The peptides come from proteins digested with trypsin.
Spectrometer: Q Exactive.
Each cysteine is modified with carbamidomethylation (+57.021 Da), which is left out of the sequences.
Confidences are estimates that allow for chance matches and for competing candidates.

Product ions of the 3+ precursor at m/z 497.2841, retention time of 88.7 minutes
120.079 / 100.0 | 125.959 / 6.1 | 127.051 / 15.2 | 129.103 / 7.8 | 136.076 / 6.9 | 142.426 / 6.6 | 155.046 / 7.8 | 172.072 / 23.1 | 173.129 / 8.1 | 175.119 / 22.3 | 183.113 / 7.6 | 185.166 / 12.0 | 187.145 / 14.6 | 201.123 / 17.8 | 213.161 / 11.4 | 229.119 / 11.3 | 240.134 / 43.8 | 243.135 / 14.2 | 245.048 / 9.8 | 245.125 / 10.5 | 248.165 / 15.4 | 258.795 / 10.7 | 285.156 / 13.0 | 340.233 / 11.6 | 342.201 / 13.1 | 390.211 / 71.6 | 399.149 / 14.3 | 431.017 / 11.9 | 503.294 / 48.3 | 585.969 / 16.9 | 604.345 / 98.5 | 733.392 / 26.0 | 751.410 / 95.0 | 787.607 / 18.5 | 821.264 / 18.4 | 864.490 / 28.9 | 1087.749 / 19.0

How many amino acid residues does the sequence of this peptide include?
Number of residues: 13.

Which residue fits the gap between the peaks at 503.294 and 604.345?
Gap of 101.051 observed, consistent with residue mass 101.048 for threonine (T).

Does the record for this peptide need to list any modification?
No.

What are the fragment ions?
imm F 120.079, y5 604.345, y6 751.410, y3 390.211, y4 503.294, y7 864.490, b2 172.072, y1 175.119, internal-EV-CO 201.123, internal-LE 243.135, internal-LEV 342.201, b3 285.156, internal-VL-CO 185.166, internal-VL 213.161, internal-EV 229.119, y2-NH3 245.125, b2-NH3 155.046

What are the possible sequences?
GNLEVLLFTIQSR
Confidence: confident

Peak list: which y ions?
y1, y3, y4, y5, y6 and y7.

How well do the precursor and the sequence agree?
By calculation the m/z is 497.2840, which means an error of +0.3 ppm.

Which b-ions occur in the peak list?
b2 and b3.

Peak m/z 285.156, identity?
The peak at m/z 285.156 comes from b3, that is, the first 3 residues (GNL), charge 1+.